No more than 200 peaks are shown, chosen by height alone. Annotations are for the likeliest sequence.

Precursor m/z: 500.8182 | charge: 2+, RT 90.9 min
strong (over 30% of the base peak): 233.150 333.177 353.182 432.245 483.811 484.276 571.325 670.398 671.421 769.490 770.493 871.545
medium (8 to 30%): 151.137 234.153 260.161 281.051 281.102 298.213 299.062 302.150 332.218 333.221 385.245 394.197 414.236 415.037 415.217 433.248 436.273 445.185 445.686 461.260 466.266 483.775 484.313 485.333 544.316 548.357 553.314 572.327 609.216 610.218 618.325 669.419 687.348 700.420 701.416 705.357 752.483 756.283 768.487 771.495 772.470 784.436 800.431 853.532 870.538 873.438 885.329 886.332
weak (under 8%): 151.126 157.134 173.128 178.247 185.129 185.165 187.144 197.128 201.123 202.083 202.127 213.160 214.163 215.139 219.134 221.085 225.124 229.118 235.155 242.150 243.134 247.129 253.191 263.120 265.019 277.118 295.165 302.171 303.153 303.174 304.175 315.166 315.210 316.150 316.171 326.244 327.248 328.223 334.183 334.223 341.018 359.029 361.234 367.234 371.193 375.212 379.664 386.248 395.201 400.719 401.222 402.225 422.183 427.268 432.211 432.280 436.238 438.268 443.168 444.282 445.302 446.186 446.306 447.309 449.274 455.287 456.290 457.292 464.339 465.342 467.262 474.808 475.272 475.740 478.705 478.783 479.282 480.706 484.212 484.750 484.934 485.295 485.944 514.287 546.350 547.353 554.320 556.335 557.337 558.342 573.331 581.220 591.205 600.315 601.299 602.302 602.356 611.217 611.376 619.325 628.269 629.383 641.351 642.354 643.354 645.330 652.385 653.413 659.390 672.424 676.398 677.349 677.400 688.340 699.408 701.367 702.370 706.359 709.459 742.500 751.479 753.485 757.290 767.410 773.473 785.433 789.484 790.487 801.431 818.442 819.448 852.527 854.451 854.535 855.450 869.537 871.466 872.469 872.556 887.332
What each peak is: 233.150 y2, 332.218 y3, 445.302 y4, 546.350 y5, 213.160 b2, 326.244 b3, 455.287 b4, 556.335 b5, 669.419 b6, 768.487 b7, 869.537 b8, 215.139 y2-H2O, 185.165 a2, 214.163 b2 isotope
Putative peptide: VLIETLVTL (highly likely)
Chemical formula: C47H85N9O14; Matched intensity: 7%; Cleavages seen: 7 of 8; From protein: Adenosylhomocysteinase (AHCY, P23526); Protein positions: 62-70; Organism: Homo sapiens; Precursor neutral mass: 999.622 Da; Order not fixed by the main ion series: V1-L2
Looks chimeric with: ALLSWVNSL [z=2] - 185.129 b2, 219.134 y2, 298.213 b3, 333.177 y3, 385.245 b4, 432.245 y4, 571.325 b5, 618.325 y5, 670.398 b6, 705.357 y6, 784.436 b7, 818.442 y7, 871.466 b8

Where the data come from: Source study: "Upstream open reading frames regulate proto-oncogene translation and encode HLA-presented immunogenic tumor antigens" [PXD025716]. Sampled organism(s): Homo sapiens. Which protease was used? None; the peptides were measured undigested. Fragmented using CID.